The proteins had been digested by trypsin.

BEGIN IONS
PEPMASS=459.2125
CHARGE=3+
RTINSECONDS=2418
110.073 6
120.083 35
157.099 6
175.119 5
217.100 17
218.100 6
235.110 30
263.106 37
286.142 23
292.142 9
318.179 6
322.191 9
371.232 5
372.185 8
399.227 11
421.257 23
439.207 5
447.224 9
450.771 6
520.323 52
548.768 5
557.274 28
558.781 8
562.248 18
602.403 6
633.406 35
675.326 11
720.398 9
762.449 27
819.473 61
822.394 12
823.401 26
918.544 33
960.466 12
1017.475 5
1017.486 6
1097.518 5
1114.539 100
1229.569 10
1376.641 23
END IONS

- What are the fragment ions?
  y3	318.179
y4	447.224
y5	562.248
y6	675.326
y7	822.394
y10 2+	557.274
b2	263.106
y10-NH3 2+	548.768
a2	235.110
internal PGH	292.142
immonium H	110.073
immonium F	120.083

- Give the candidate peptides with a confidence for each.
  FDPGHFLDENGK - confident